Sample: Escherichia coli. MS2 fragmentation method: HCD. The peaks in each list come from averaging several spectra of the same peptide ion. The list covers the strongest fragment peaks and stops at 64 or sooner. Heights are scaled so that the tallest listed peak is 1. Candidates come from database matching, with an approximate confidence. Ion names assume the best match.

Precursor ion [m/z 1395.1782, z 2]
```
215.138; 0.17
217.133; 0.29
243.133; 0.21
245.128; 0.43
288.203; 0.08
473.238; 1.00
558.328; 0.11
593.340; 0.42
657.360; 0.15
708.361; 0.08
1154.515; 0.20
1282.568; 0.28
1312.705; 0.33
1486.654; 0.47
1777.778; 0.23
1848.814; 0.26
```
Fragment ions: a2 = 215.138, internal-PF-CO = 217.133, b2 = 243.133, internal-PF = 245.128, y2 = 288.203, internal-PFLD = 473.238, y5 = 593.340, internal-PFLDIA = 657.360, y6 = 708.361, y10 = 1154.515, y12 = 1282.568, y14 = 1486.654, y16 = 1777.778, y17 = 1848.814
Candidate sequences:
- ELIPFLDIAYQGFGAGMEEDAYAIR | probable
Share of listed intensity explained: 91%
Bonds covered: 9 of 24
From protein: Aromatic-amino-acid aminotransferase (tyrB, P04693)
Location: 206-230
Stretches of unproven order: E1-L2, I3-I8, Y10-Q11, G12-F13, G14-A15, G16-E19, A21-A23, I24-R25